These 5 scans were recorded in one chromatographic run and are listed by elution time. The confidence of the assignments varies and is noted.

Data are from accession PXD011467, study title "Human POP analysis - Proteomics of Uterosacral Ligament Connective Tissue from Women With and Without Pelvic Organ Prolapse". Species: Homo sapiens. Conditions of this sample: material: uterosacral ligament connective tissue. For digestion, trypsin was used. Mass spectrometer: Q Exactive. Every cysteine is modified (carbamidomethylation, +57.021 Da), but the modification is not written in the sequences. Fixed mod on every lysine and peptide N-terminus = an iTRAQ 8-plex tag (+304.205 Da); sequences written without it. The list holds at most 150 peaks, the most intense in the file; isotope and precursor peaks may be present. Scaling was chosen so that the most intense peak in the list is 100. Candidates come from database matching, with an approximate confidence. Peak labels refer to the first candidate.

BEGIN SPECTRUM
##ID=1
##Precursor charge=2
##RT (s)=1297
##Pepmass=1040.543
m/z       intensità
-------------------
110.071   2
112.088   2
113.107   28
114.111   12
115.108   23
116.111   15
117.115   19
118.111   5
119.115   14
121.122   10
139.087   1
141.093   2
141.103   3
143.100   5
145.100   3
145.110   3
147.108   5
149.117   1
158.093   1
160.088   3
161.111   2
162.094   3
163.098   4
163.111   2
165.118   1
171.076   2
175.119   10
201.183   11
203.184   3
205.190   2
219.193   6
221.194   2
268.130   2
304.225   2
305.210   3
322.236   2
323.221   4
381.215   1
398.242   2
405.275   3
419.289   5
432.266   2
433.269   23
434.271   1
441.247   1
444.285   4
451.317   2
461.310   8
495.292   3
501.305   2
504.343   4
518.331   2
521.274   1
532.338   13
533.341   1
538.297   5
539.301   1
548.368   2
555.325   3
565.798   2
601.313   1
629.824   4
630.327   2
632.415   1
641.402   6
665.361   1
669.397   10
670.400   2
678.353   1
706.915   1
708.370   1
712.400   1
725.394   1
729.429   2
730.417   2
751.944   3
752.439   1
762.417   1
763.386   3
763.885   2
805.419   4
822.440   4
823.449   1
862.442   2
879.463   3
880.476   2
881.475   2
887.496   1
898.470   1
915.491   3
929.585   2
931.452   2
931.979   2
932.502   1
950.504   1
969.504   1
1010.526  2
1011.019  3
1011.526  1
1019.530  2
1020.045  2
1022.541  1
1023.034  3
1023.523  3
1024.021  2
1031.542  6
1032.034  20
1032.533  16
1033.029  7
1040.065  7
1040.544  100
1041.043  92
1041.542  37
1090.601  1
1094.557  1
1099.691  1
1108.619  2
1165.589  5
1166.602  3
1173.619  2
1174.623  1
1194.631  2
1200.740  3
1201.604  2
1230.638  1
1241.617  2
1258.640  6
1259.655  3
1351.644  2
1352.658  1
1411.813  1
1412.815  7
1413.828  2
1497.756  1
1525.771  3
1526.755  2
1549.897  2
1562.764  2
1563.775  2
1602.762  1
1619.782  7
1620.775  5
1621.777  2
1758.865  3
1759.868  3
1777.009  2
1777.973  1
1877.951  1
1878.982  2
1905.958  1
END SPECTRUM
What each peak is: 175.119 = y1 +R, 555.325 = y5, 725.394 = y7 +P(+15.99)G, 822.440 = y8 +P, 879.463 = y9 +G, 950.504 = y10 +A, 1094.557 = y12 +GS, 1165.589 = y13 +A, 1351.644 = y15 +GE, 1562.764 = y17 +PN, 1619.782 = y18 +G, 461.310 = b1 +R, 518.331 = b2 +G, 729.429 = b4 +PN, 915.491 = b6 +GE, 565.798 = b9^2 +AGS, 1201.604 = b10 +A, 601.313 = b10^2, 1258.640 = b11 +G, 629.824 = b11^2, 678.353 = b12^2 +P, 1525.771 = b14 +P(+15.99)G, 763.386 = b14^2, 1905.958 = b18, 158.093 = y1-NH3, 441.247 = y4-NH3, 538.297 = y5-NH3, 708.370 = y7-NH3, 805.419 = y8-NH3, 862.442 = y9-NH3, 1019.530 = y11-H2O, 1602.762 = y18-NH3, 501.305 = b2-NH3, 712.400 = b4-NH3, 898.470 = b6-NH3, 969.504 = b7-NH3, 1241.617 = b11-NH3, 887.496 = a6, 1173.619 = a10, 1230.638 = a11, 1031.542 = p-H2O^2, 1032.034 = p-NH3^2, 1040.544 = p^2, 268.130 = int. GPP(+15.99), 381.215 = int. PP(+15.99)GL, 112.088 = R-NH3 immonium, 305.210 = cleaved tag, 113.107 = reporter ion, 114.111 = reporter ion, 115.108 = reporter ion, 116.111 = reporter ion, 117.115 = reporter ion, 118.111 = reporter ion, 119.115 = reporter ion, 121.122 = reporter ion, 539.301 = y5-NH3 13C, 630.327 = b11^2 13C, 763.885 = b14^2 13C, 823.449 = y8 13C, 1032.533 = p-NH3^2 13C, 1033.029 = p-NH3^2 13C2, 1041.043 = p^2 13C, 1041.542 = p^2 13C2, 1166.602 = y13 13C, 1174.623 = a10 13C, 1352.658 = y15 13C, 1563.775 = y17 13C, 1620.775 = y18 13C, 1621.777 = y18 13C2
Assignment: RGPNGEAGSAGPP(+15.99)GPP(+15.99)GLR, probability 0.75; or none of these, probability 0.25

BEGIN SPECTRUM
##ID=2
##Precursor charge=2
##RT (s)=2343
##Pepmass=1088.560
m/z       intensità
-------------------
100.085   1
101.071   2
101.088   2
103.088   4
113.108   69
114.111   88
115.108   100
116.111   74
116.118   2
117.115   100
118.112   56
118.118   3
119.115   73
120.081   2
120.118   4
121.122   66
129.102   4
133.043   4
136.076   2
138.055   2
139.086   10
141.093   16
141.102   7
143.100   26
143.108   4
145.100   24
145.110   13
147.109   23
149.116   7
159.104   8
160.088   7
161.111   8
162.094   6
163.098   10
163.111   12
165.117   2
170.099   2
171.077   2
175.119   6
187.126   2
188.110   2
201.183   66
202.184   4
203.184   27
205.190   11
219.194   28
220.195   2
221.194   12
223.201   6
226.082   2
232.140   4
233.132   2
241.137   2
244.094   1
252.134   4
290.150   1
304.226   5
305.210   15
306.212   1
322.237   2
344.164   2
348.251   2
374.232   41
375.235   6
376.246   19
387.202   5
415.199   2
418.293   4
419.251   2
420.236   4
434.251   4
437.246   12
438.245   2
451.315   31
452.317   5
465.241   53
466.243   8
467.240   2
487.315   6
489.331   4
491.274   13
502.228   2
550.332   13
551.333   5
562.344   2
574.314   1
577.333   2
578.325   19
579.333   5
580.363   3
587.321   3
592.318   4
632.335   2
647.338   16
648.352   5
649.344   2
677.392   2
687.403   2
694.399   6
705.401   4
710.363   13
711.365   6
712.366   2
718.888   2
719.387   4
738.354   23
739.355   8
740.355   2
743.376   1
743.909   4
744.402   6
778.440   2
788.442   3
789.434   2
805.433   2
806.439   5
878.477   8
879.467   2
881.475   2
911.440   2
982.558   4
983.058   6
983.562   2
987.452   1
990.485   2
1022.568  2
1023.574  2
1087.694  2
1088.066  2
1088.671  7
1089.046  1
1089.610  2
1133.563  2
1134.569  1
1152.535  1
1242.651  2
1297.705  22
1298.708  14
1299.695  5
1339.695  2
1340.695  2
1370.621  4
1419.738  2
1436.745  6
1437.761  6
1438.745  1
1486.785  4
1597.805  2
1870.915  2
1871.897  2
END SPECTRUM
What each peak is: 451.315 = y1 +K, 580.363 = y2 +E, 694.399 = y3 +N, 1022.568 = y6 +SLQ, 1242.651 = y8 +GY, 1339.695 = y9 +P, 1436.745 = y10 +P, 718.888 = y10^2, 465.241 = b1 +C, 578.325 = b2 +I, 738.354 = b3 +C, 1152.535 = b7, 562.344 = y2-H2O, 805.433 = y4-NH3, 1419.738 = y10-NH3, 437.246 = a1, 550.332 = a2, 710.363 = a3, 252.134 = int. PPG, 502.228 = int. PPGYS, 101.071 = Q immonium, 133.043 = C(cam) immonium, 136.076 = Y immonium, 305.210 = cleaved tag, 113.108 = reporter ion, 114.111 = reporter ion, 115.108 = reporter ion, 116.111 = reporter ion, 116.118 = reporter ion, 117.115 = reporter ion, 118.112 = reporter ion, 118.118 = reporter ion, 119.115 = reporter ion, 120.118 = reporter ion, 121.122 = reporter ion, 306.212 = cleaved tag 13C, 438.245 = a1 13C, 452.317 = y1 13C, 466.243 = b1 13C, 551.333 = a2 13C, 579.333 = b2 13C, 711.365 = a3 13C, 712.366 = a3 13C2, 719.387 = y10^2 13C, 739.355 = b3 13C, 740.355 = b3 13C2, 806.439 = y4-NH3 13C, 1023.574 = y6 13C, 1340.695 = y9 13C
Assignment: CICPPGYSLQNEK selected as M+2, probability 0.99

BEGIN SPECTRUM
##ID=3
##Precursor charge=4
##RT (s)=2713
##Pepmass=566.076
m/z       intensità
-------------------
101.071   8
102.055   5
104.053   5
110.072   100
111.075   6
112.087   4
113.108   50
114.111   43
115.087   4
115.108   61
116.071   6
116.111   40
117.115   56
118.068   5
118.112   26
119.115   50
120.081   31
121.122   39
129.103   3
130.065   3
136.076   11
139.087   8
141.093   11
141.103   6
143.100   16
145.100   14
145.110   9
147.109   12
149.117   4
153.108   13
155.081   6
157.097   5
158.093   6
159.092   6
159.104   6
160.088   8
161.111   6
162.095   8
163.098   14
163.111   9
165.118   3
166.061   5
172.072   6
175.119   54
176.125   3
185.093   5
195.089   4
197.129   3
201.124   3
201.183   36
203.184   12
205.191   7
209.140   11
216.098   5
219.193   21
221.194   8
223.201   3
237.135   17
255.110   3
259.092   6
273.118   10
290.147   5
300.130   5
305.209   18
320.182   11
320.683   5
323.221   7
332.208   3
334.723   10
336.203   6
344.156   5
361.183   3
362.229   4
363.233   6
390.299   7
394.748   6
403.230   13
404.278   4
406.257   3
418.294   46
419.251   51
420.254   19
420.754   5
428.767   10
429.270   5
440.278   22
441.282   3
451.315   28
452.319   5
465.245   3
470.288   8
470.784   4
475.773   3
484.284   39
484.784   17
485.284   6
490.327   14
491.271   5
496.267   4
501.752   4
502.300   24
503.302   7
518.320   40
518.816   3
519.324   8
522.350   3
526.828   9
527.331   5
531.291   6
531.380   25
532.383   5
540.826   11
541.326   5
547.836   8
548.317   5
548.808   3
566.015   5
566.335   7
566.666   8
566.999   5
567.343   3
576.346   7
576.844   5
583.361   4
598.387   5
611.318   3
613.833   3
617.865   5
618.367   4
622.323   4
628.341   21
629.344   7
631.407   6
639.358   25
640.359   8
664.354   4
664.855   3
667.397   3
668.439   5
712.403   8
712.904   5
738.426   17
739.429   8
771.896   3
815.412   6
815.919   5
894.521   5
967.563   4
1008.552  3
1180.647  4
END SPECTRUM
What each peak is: 175.119 = y1 +R, 290.147 = y2 +D, 403.230 = y3 +I, 502.300 = y4 +V, 639.358 = y5 +H, 320.182 = y5^2, 738.426 = y6 +V, 419.251 = y7^2 +V, 894.521 = y8 +G, 1008.552 = y9 +N, 1180.647 = y11 +AT, 418.294 = b1 +I, 531.380 = b2 +I, 668.439 = b3 +H, 334.723 = b3^2, 363.233 = b4^2 +G, 967.563 = b6 +NQ, 484.284 = b6^2, 540.826 = b7^2 +I, 576.346 = b8^2 +A, 712.403 = b11^2 +TNG, 158.093 = y1-NH3, 273.118 = y2-NH3, 496.267 = y9-NH3^2, 475.773 = b6-NH3^2, 617.865 = b9-H2O^2, 390.299 = a1, 129.103 = int. GV-CO, 157.097 = int. GV, 172.072 = int. GN, 195.089 = int. HG, 209.140 = int. VH-CO, 216.098 = int. TN, 237.135 = int. VH, 300.130 = int. GNQ, 336.203 = int. VVH, 344.156 = int. ATNG, 465.245 = int. HVID, 101.071 = Q immonium, 110.072 = H immonium, 112.087 = R-NH3 immonium, 113.108 = reporter ion, 114.111 = reporter ion, 115.108 = reporter ion, 116.111 = reporter ion, 117.115 = reporter ion, 118.112 = reporter ion, 119.115 = reporter ion, 121.122 = reporter ion, 111.075 = H immonium 13C, 176.125 = y1 13C, 320.683 = y5^2 13C, 484.784 = b6^2 13C, 485.284 = b6^2 13C2, 503.302 = y4 13C, 532.383 = b2 13C, 541.326 = b7^2 13C, 576.844 = b8^2 13C, 618.367 = b9-H2O^2 13C, 640.359 = y5 13C, 712.904 = b11^2 13C, 739.429 = y6 13C
Assignment: IIHGNQIATNGVVHVIDR selected as M+1, probability 0.99

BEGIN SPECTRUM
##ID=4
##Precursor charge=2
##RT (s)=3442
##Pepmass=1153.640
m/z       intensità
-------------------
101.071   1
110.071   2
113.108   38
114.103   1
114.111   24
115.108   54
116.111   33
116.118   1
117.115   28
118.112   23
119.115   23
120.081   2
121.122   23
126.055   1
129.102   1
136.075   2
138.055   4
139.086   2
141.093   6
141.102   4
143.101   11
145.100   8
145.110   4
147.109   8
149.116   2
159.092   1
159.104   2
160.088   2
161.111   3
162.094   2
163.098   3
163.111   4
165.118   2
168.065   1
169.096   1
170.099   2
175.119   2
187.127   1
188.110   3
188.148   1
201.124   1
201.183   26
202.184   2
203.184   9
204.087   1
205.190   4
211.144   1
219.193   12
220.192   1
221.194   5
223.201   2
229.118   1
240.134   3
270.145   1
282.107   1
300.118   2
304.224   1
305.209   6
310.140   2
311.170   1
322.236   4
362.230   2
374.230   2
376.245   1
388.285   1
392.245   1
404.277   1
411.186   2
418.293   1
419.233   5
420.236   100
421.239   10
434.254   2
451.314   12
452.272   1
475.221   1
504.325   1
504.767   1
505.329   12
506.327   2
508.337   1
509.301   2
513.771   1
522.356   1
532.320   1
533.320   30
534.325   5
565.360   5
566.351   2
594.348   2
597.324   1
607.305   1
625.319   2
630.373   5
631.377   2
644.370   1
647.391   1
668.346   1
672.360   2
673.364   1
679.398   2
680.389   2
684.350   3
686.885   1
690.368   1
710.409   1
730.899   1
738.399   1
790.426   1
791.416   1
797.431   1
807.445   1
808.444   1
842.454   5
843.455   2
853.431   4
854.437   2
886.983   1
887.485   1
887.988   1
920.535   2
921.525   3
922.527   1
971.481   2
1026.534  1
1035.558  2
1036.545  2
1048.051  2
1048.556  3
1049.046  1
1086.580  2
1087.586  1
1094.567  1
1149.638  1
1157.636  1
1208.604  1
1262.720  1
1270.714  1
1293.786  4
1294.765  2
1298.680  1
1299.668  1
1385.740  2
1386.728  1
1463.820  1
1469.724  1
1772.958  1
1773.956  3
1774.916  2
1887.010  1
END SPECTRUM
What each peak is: 451.314 = y1 +K, 565.360 = y2 +N, 679.398 = y3 +N, 808.444 = y4 +Q(+0.98), 921.525 = y5 +L, 1036.545 = y6 +D, 1149.638 = y7 +L, 1262.720 = y8 +L, 790.426 = y11^2 +DTT, 1773.956 = y13 +PP, 1887.010 = y14 +L, 420.236 = b1 +D, 533.320 = b2 +L, 630.373 = b3 +P, 842.454 = b5 +PD, 1157.636 = b8 +TTL, 1270.714 = b9 +L, 1385.740 = b10 +D, 791.416 = y4-NH3, 1026.534 = b7-H2O, 392.245 = a1, 505.329 = a2, 201.124 = int. LD-CO, 211.144 = int. LP, 229.118 = int. LD, 310.140 = int. PPD, 411.186 = int. PPDT, 625.319 = int. PPDTTL, 305.209 = cleaved tag, 113.108 = reporter ion, 114.103 = reporter ion, 114.111 = reporter ion, 115.108 = reporter ion, 116.111 = reporter ion, 116.118 = reporter ion, 117.115 = reporter ion, 118.112 = reporter ion, 119.115 = reporter ion, 121.122 = reporter ion, 421.239 = b1 13C, 534.325 = b2 13C, 631.377 = b3 13C, 843.455 = b5 13C, 922.527 = y5 13C
Assignment: DLPPDTTLLDLQ(+0.98)NNK, probability 0.60; or DLPPDTTLLDLQN(+0.98)NK, probability 0.20; or DLPPDTTLLDLQNNK selected as M+1, probability 0.10; or DLPPDTTLLDLQNN(+0.98)K, probability 0.05

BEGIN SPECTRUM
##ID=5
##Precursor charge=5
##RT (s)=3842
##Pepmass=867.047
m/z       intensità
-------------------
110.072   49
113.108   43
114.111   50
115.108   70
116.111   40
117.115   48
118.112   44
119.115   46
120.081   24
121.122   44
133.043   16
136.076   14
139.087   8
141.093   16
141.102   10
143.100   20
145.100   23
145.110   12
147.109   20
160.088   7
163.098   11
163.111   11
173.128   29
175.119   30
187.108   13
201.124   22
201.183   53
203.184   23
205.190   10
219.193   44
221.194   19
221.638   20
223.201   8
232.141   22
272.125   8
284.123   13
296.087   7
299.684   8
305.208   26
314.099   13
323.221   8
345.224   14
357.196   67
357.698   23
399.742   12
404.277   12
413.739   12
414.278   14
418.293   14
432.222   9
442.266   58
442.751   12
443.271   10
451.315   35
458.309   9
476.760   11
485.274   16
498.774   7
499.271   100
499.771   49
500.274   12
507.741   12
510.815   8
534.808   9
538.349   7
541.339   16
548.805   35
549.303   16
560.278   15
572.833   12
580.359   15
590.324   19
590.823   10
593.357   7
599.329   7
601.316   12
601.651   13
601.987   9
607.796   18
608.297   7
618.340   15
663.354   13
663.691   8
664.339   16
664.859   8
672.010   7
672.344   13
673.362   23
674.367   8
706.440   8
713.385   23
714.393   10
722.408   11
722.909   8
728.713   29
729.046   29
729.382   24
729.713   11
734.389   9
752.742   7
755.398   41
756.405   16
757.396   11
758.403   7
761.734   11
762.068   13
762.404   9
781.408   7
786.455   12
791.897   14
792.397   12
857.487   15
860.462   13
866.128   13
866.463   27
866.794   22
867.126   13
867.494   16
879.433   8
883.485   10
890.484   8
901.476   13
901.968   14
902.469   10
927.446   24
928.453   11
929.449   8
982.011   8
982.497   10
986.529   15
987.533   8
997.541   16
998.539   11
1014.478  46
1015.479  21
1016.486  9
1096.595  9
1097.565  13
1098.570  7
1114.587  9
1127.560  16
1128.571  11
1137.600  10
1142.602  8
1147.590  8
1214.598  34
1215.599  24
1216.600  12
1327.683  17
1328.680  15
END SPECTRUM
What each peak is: 175.119 = y1 +R, 232.141 = y2 +G, 345.224 = y3 +I, 458.309 = y4 +I, 618.340 = y5 +C, 755.398 = y6 +H, 927.446 = y8 +GD, 1014.478 = y9 +S, 507.741 = y9^2, 1127.560 = y10 +L, 1214.598 = y11 +S, 607.796 = y11^2, 1327.683 = y12 +I, 664.339 = y12^2, 757.396 = y14^2 +SV, 879.433 = y16^2 +ED, 442.266 = b1 +H, 221.638 = b1^2, 541.339 = b2 +V, 299.684 = b3^2 +G, 713.385 = b4 +D, 357.196 = b4^2, 413.739 = b5^2 +L, 883.485 = b6 +G, 997.541 = b7 +N, 499.271 = b7^2, 1096.595 = b8 +V, 548.805 = b8^2, 599.329 = b9^2 +T, 663.354 = b14^3, 601.316 = y5-NH3, 580.359 = b3-H2O, 590.324 = b9-H2O^2, 414.278 = a1, 173.128 = int. VT-CO, 187.108 = int. VS, 201.124 = int. VT, 272.125 = int. VGD, 110.072 = H immonium, 133.043 = C(cam) immonium, 113.108 = reporter ion, 114.111 = reporter ion, 115.108 = reporter ion, 116.111 = reporter ion, 117.115 = reporter ion, 118.112 = reporter ion, 119.115 = reporter ion, 121.122 = reporter ion, 357.698 = b4^2 13C, 443.271 = b1 13C, 499.771 = b7^2 13C, 500.274 = b7^2 13C2, 549.303 = b8^2 13C, 590.823 = b9-H2O^2 13C, 608.297 = y11^2 13C, 663.691 = b14^3 13C, 714.393 = b4 13C, 756.405 = y6 13C, 928.453 = y8 13C, 929.449 = y8 13C2, 998.539 = b7 13C, 1015.479 = y9 13C, 1016.486 = y9 13C2, 1128.571 = y10 13C, 1215.599 = y11 13C, 1216.600 = y11 13C2, 1328.680 = y12 13C
Assignment: HVGDLGNVTADKDGVADVSIEDSVISLSGDHCIIGR selected as M+2, probability 0.99